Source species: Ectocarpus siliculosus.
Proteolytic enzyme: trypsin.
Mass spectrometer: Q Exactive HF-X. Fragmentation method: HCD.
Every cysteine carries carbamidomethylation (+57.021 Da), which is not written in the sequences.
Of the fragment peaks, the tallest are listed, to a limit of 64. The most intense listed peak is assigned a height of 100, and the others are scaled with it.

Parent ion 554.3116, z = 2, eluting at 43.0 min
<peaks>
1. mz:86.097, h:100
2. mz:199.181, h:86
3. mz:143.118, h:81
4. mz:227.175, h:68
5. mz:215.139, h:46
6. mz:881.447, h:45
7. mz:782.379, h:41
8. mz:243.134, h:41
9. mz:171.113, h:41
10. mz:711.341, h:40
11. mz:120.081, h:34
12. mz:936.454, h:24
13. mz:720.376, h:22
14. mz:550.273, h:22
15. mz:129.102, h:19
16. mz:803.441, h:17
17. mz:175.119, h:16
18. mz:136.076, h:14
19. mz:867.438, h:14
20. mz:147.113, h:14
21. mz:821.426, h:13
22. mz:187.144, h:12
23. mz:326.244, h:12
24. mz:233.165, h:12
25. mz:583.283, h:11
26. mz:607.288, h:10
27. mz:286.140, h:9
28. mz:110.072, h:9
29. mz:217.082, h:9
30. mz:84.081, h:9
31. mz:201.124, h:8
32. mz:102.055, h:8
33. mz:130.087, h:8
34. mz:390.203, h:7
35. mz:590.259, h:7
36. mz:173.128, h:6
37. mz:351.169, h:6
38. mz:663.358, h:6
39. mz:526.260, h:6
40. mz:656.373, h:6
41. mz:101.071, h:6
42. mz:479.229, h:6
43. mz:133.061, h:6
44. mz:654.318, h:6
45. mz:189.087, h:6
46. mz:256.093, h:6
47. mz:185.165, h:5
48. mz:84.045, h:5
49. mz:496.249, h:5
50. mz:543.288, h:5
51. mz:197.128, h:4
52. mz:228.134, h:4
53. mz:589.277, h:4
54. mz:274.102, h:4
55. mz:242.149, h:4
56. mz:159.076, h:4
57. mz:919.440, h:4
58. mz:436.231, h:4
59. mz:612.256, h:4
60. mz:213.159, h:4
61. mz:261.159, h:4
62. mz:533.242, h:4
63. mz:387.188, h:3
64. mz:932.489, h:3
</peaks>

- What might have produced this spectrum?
  LIVAGASAYSR - very strong, 99%

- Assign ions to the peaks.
    86.097 L/I immonium
  199.181 a2
  143.118 internal VA-28
  227.175 b2
  881.447 y9
  782.379 y8
  171.113 internal VA
  711.341 y7
  175.119 y1
  136.076 Y immonium
  326.244 b3
  583.283 y5
  479.229 y4-17
  654.318 y6
  185.165 internal IV-28
  496.249 y4
  228.134 internal VAG
  159.076 internal AS
  213.159 internal IV
Probably mixed in: LEFIQQGM(ox)K (2+), giving y1 147.113, b2 243.134, y3 351.169, b3 390.203, y5 607.288, y7 867.438